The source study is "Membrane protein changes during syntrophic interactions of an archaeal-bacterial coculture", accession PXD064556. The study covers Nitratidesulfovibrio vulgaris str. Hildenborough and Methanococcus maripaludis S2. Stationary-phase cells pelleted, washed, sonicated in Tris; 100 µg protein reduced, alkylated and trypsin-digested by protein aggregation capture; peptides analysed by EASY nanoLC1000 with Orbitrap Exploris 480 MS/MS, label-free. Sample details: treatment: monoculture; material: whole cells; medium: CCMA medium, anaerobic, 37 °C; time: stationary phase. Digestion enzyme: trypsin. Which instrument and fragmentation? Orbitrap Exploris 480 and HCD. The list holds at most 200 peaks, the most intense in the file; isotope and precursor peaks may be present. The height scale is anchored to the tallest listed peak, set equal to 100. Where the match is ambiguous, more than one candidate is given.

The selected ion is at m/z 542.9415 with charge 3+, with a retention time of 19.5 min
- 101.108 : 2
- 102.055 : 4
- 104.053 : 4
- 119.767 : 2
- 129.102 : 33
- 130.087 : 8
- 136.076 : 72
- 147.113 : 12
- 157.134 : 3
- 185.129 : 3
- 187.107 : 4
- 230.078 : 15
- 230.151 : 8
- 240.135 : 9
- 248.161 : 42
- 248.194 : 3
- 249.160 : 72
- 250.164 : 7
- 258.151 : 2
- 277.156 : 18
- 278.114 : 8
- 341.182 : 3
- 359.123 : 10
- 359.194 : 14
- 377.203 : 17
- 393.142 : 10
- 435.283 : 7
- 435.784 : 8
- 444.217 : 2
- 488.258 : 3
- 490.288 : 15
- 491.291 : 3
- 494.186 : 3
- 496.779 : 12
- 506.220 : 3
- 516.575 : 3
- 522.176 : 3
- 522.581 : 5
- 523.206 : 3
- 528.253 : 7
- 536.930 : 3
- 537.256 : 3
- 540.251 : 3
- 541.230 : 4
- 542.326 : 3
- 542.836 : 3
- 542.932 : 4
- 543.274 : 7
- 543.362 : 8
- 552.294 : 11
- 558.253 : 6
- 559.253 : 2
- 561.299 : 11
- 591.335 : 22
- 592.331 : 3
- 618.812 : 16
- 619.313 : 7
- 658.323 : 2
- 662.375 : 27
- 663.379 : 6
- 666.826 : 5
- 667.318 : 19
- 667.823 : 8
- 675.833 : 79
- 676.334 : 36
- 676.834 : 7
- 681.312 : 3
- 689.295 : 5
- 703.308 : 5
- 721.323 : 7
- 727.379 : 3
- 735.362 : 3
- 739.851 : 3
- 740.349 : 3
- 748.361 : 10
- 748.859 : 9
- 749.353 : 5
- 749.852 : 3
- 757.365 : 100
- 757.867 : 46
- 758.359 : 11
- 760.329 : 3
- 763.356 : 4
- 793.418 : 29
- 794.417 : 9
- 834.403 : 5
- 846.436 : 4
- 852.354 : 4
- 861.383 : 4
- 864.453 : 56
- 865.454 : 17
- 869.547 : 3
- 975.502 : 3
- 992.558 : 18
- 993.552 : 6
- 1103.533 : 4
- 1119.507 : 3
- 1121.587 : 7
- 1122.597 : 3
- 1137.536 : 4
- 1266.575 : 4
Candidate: IYNDEKAMATIETK
Reliability: 0.99
Not ruled out: none
PTMs: none
Monoisotopic mass: 1625.7971 Da
Bonds covered: 13 of 13
Taxon: Methanococcus maripaludis
Observed mass: 1625.803 Da
Order not fixed by the main ion series: none
Assigned peaks:
101.108,imm(K)
102.055,imm(E)
104.053,imm(M)
129.102,y1-H2O
130.087,y1-NH3
136.076,imm(Y)
147.113,y1
230.078,int ND
230.151,y2-H2O
248.161,y2
249.160,a2
250.164,a2 isotope
277.156,b2
278.114,int YN
359.123,int NDE
359.194,y3-H2O
377.203,y3
393.142,int YND
490.288,y4
491.291,y4 isotope
496.779,y9++
506.220,b4
552.294,y10-H2O++
561.299,y10++
591.335,y5
618.812,y11++
619.313,y11++ isotope
662.375,y6
663.379,y6 isotope
666.826,y12-H2O++
667.318,y12-NH3++
667.823,y12-NH3++ isotope
675.833,y12++
676.334,y12++ isotope
676.834,y12++ 2nd isotope
748.361,y13-H2O++
748.859,y13-H2O++ isotope
757.365,y13++
757.867,y13++ isotope
793.418,y7
794.417,y7 isotope
834.403,b7
846.436,y8-H2O
864.453,y8
865.454,y8 isotope
1119.507,b10-H2O
1121.587,y10
1122.597,y10 isotope
1137.536,b10